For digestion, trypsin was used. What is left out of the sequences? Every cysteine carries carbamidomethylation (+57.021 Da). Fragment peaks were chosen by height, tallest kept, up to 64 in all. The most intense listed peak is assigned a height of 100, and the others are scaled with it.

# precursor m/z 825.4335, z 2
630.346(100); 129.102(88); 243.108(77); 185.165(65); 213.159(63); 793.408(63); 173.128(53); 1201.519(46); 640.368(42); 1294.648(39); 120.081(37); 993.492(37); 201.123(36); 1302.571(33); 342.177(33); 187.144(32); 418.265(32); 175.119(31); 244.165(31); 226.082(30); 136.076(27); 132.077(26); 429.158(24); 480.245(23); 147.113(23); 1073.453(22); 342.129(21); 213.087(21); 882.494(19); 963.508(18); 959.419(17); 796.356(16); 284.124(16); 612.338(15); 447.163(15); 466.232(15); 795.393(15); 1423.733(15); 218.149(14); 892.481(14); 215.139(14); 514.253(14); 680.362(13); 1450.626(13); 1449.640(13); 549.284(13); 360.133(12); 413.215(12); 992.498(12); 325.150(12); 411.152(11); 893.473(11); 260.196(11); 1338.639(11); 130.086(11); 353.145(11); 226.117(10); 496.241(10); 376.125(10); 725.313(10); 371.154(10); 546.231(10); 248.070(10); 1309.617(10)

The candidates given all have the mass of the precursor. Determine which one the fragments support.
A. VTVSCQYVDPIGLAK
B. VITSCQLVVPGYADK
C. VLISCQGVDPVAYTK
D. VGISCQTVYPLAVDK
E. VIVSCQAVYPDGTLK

E, peptide VIVSCQAVYPDGTLK. Matched b and y ions per candidate: 3 for A, 3 for B, 4 for C, 1 for D and 9 for E.

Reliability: 0.99
Labelled peaks:
m/z 147.113: y1
m/z 260.196: y2
m/z 418.265: y4
m/z 630.346: y6
m/z 793.408: y7
m/z 892.481: y8
m/z 963.508: y9
m/z 1338.639: y12
m/z 213.159: b2
m/z 129.102: y1-18
m/z 130.086: y1-17
m/z 612.338: y6-18
m/z 185.165: a2
m/z 360.133: int(CQA)
m/z 371.154: int(PDGT)
m/z 376.125: int(SCQ)
m/z 447.163: int(SCQA)
m/z 136.076: Y immonium